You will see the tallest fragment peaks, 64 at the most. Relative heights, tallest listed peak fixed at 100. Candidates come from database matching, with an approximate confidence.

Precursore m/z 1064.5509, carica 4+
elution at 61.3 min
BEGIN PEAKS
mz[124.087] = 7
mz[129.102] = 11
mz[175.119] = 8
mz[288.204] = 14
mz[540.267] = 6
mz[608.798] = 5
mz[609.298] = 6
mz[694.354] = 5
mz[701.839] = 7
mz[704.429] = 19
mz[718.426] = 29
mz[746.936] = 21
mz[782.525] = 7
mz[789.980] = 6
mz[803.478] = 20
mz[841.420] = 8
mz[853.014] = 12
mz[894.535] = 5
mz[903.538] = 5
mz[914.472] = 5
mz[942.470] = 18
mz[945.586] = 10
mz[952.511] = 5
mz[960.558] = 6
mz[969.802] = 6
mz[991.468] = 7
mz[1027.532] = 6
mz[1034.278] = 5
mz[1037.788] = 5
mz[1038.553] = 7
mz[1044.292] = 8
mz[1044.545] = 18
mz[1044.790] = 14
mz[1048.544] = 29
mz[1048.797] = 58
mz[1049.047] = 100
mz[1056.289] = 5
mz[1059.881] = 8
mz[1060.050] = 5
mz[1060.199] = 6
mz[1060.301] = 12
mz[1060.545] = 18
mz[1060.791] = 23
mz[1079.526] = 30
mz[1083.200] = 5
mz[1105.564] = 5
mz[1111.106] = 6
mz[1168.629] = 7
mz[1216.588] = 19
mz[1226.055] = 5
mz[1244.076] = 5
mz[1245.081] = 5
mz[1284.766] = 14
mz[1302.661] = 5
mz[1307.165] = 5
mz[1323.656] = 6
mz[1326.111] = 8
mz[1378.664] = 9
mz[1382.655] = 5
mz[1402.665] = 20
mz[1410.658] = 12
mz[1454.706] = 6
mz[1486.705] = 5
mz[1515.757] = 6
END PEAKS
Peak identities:
| m/z | ion |
|---|---|
| 175.119 | y1 |
| 288.204 | y2 |
| 540.267 | y8^2 |
| 608.798 | y9^2 |
| 609.298 | y9^2 iso1 |
| 694.354 | y5 |
| 701.839 | y10^2 |
| 782.525 | b7 |
| 841.420 | y6 |
| 853.014 | b15^2 |
| 894.535 | b16-H2O^2 |
| 903.538 | b16^2 |
| 942.470 | y7 |
| 945.586 | b8 |
| 960.558 | b17^2 |
| 1048.544 | prec-CH4SO^4 |
| 1048.797 | prec-CH4SO^4 iso1 |
| 1049.047 | prec-CH4SO^4 iso2 |
| 1060.050 | prec-H2O^4 |
| 1060.301 | prec-NH3^4 |
| 1060.545 | prec-NH3^4 iso1 |
| 1060.791 | prec-NH3^4 iso2 |
| 1079.526 | y8 |
| 1111.106 | b19^2 |
| 1168.629 | b20^2 |
| 1216.588 | y9 |
| 1284.766 | b11 |
| 1402.665 | y10 |
| 1515.757 | y11 |
Matches:
1) RGILTLKYPIEHGIITNWDDM[Oxidation]EKIWHHTFYNELR, near certain, 99%
Formula: C196H292N52O53S
Monoisotopic mass: 4254.1473 Da
Mass error: +6.4 ppm
Observed mass: 4254.174 Da

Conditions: organism=Homo sapiens. The protein sample was treated with trypsin for digestion. Fragmented by HCD.